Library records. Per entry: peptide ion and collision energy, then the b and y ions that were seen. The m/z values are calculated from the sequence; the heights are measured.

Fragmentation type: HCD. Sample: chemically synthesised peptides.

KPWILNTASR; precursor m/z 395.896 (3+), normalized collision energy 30
175.119 54% y1
226.155 27% b2
262.151 53% y2
333.188 53% y3
412.234 15% b3
434.236 40% y4
525.318 100% b4
548.279 41% y5
638.402 31% b5
752.445 9% b6

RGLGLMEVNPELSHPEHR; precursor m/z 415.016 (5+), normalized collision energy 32
175.119 47% y1
214.130 13% b2
249.163 3% b5 2+
269.640 15% y4 2+
312.178 31% y2
327.214 11% b3
338.170 15% y5 2+
367.853 21% y9 3+
381.686 3% y6 2+
384.235 100% b4
438.228 19% y7 2+
441.220 8% y3
497.319 44% b5
502.749 9% y8 2+
538.273 80% y4
551.275 35% y9 2+
675.332 11% y5
757.403 29% b7
762.364 18% y6
856.471 5% b8
875.448 9% y7
1101.544 4% y9

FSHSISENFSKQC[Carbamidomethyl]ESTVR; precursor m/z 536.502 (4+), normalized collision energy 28
175.119 8% y1
188.121 1% y3 2+
231.637 2% y4 2+
235.108 2% b2
274.187 7% y2
286.645 1% b5 2+
330.161 6% b6 2+
372.167 7% b3
375.235 21% y3
376.174 3% y6 2+
394.682 6% b7 2+
414.536 9% y10 3+
440.203 3% y7 2+
451.704 10% b8 2+
452.551 1% y11 3+
459.199 12% b4
462.267 58% y4
504.251 21% y8 2+
524.575 2% y13 3+
525.238 5% b9 2+
547.767 100% y9 2+
572.283 13% b5
591.310 12% y5
621.301 53% y10 2+
659.315 11% b6
665.978 3% y17 3+
678.322 41% y11 2+
696.831 4% b12 2+
742.844 5% y12 2+
751.340 12% y6
776.846 2% b13 2+
786.360 3% y13 2+
788.357 11% b7
879.399 12% y7
902.400 15% b8

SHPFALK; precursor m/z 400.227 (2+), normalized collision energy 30
147.113 28% y1
225.098 100% b2
260.197 12% y2
331.234 14% y3
356.711 7% y6 2+
478.302 9% y4
540.257 9% b5
575.355 83% y5
653.341 4% b6

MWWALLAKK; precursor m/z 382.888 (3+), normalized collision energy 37
147.113 70% y1
230.168 7% y4 2+
275.208 95% y2
318.127 100% b2
346.245 88% y3
459.329 57% y4
504.206 24% b3
572.413 36% y5
575.244 10% b4
643.450 45% y6
829.529 10% y7

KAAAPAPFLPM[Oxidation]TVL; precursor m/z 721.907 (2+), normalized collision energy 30
132.102 2% y1
200.139 1% b2
231.170 8% y2
271.176 3% b3
332.218 2% y3
342.214 15% b4
434.258 1% b9 2+
439.266 3% b5
479.253 1% y4
482.784 4% b10 2+
510.303 15% b6
556.302 4% b11 2+
576.306 34% y5
606.826 5% b12 2+
656.360 2% b13 2+
689.390 3% y6
754.425 10% b8
867.509 100% b9
933.511 4% y8
1101.601 3% y10
1111.597 9% b11
1212.645 5% b12

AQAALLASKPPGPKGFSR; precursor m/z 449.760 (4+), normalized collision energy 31
175.119 7% y1
200.103 15% b2
271.140 4% b3
342.177 1% b4
346.198 1% y6 2+
374.709 2% y7 2+
409.219 2% y3
410.231 7% y12 3+
423.235 13% y8 2+
447.926 11% y13 3+
466.241 7% y4
471.761 100% y9 2+
485.621 3% y14 3+
509.300 4% y15 3+
532.979 2% y16 3+
535.809 9% y10 2+
579.325 15% y11 2+
614.844 38% y12 2+
671.385 18% y13 2+
691.389 2% y6
727.928 2% y14 2+
748.410 3% y7
763.446 2% y15 2+
845.463 14% y8

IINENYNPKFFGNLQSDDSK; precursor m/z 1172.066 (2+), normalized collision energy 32
147.113 13% y1
227.175 25% b2
234.145 80% y2
341.218 28% b3
349.172 41% y3
464.199 23% y4
470.261 23% b4
551.231 77% y5
584.304 20% b5
679.289 35% y6
693.338 5% y12 2+
741.865 10% y13 2+
747.367 32% b6
792.373 24% y7
798.886 5% y14 2+
861.410 19% b7
880.418 5% y15 2+
906.416 14% y8
937.439 10% y16 2+
963.438 62% y9
1001.961 9% y17 2+
1058.982 24% y18 2+
1110.506 56% y10
1115.524 7% y19 2+
1233.626 20% b10
1257.575 53% y11
1380.695 10% b11
1385.670 13% y12
1482.722 100% y13
1551.759 8% b13
1596.765 28% y14
1759.829 10% y15

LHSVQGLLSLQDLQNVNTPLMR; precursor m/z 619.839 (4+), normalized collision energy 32
175.119 33% y1
251.150 26% b2
306.159 11% y2
311.669 5% b6 2+
338.182 9% b3
368.211 20% b7 2+
419.243 12% y3
424.753 6% b8 2+
468.269 10% b9 2+
516.296 20% y4
565.309 13% b5
622.331 52% b6
731.387 17% y6
735.415 100% b7
830.455 7% y7
848.499 26% b8
935.531 23% b9
944.498 10% y8